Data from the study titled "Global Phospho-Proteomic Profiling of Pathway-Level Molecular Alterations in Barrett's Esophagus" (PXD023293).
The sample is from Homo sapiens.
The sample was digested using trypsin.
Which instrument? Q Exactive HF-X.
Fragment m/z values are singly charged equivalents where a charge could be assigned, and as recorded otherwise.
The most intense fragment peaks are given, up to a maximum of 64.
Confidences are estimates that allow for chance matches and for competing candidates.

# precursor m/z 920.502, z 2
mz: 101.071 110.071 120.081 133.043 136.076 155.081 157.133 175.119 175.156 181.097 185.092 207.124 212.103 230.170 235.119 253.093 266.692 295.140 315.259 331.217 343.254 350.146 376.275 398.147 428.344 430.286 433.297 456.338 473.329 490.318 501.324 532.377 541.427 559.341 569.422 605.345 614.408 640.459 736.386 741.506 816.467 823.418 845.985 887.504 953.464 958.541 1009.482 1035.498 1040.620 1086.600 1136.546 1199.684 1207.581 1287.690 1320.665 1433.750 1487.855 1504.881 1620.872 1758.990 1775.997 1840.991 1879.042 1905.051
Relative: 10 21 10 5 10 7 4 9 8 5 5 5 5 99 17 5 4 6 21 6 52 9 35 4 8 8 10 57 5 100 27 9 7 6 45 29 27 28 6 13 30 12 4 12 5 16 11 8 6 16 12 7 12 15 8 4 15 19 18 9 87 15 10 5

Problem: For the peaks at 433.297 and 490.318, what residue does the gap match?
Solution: Gap 57.021: glycine (G), residue mass 57.021.

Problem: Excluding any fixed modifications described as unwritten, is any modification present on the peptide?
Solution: Yes, this peptide carries a TMT 6/10/11-plex tag on the N-terminus, oxidation on M6, deamidation on N10 and a TMT 6/10/11-plex tag on K13.

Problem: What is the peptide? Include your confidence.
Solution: [TMT6plex]-LLLATM[Oxidation]ESMN[Deamidated]GGK[TMT6plex]
Estimated probability: 99%

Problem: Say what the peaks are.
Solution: 376.28: y1, 433.30: y2, 490.32: y3, 605.35: y4, 736.39: y5, 823.42: y6, 343.25: b1, 456.34: b2, 569.42: b3, 640.46: b4, 741.51: b5, 1035.50: y8-CH4SO, 1136.55: y9-CH4SO, 1207.58: y10-CH4SO, 1320.67: y11-CH4SO, 1433.75: y12-CH4SO, 1040.62: b8-CH4SO, 1086.60: b8-H2O, 315.26: a1, 428.34: a2, 541.43: a3, 230.17: cleaved tag

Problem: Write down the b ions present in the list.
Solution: b1, b2, b3, b4 and b5.

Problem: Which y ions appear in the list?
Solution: y1, y2, y3, y4, y5 and y6.

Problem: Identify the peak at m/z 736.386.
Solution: m/z 736.386 is identified as y5, representing the last 5 residues (MNGGK), charge 1+.

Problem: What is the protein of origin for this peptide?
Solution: Aldehyde dehydrogenase 1A1 (ALDH1A1, P00352), residues 101 to 113.